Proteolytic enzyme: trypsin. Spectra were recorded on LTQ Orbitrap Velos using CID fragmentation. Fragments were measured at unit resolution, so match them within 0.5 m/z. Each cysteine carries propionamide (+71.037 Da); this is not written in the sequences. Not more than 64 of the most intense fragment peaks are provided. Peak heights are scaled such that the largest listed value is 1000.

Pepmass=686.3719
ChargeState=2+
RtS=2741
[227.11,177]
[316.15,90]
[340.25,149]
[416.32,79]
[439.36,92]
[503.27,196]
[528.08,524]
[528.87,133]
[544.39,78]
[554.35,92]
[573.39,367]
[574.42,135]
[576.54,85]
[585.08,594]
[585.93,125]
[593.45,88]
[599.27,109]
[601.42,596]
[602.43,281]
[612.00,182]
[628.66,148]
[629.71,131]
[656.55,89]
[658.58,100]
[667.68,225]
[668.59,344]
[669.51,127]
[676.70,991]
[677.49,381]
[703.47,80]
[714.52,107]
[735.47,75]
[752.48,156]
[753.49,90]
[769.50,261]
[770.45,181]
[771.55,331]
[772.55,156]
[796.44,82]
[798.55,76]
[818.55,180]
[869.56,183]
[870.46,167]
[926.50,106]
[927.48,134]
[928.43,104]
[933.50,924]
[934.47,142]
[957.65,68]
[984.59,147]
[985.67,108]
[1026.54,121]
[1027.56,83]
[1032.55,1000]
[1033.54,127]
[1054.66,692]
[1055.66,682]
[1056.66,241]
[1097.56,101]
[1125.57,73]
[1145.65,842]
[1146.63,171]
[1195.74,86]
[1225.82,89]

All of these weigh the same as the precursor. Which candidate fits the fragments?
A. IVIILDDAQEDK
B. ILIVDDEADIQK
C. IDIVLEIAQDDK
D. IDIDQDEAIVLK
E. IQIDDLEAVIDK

Pick B, ILIVDDEADIQK. b and y ions that find a matching peak: 5 for A, 19 for B, 6 for C, 3 for D and 3 for E.

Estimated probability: 0.99
Marked peaks: {"227.11": "b2", "340.25": "b3", "439.36": "b4", "503.27": "y4", "554.35": "b5", "573.39": "y10²⁺", "574.42": "y5", "703.47": "y6", "798.55": "b7", "818.55": "y7", "869.56": "b8", "933.50": "y8", "934.47": "y8 M+1", "984.59": "b9", "985.67": "b9 M+1", "1032.55": "y9", "1033.54": "y9 M+1", "1097.56": "b10", "1145.65": "y10", "1146.63": "y10 M+1", "1225.82": "b11"}